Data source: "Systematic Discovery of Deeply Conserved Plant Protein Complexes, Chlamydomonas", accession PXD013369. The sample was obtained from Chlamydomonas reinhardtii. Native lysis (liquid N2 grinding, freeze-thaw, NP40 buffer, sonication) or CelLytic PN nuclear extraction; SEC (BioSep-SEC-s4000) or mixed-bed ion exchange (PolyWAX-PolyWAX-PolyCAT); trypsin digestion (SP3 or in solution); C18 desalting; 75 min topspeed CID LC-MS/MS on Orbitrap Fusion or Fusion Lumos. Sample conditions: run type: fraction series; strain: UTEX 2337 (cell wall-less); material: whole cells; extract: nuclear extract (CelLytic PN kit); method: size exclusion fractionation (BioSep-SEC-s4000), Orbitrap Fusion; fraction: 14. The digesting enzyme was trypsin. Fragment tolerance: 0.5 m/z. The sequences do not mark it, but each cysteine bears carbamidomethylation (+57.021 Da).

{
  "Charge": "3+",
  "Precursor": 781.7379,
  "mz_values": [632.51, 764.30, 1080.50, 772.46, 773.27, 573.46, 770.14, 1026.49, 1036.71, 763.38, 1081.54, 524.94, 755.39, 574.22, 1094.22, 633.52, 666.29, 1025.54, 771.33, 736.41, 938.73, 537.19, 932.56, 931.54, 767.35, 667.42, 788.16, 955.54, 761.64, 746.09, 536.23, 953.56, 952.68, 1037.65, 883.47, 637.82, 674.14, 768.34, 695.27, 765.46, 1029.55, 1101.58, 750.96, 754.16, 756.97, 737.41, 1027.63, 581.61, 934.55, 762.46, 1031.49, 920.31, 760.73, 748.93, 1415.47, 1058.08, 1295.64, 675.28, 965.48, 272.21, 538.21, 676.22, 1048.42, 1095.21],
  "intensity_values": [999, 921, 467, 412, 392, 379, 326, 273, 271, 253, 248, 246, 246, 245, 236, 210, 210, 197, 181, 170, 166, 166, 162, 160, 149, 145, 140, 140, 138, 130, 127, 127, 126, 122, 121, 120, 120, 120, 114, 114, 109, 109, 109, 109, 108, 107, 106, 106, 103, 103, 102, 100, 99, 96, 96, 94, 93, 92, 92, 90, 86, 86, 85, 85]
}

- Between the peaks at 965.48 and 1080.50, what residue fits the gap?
  The difference is 115.02, which corresponds to aspartate (D), residue mass 115.03.

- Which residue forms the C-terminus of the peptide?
  That is arginine (R).

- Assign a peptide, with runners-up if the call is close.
  RLQAPTNPSDTNPYNVFRPR
Certainty: 99%

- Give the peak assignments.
  y2	272.21
y8²⁺	524.94
y10²⁺	632.51
b7-H2O	763.38
b7-NH3	764.30
b7-NH3+i	765.46
y7-NH3	934.55
b9	965.48
y8-NH3	1031.49
b18²⁺	1036.71
y8	1048.42
b10	1080.50
b10+i	1081.54
y19²⁺	1094.22
b12	1295.64

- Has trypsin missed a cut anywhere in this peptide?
  No cut occurred after R1, so the count is 1.

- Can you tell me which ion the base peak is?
  The ion y10²⁺ accounts for m/z 632.51: the last 10 residues (TNPYNVFRPR), charge 2+.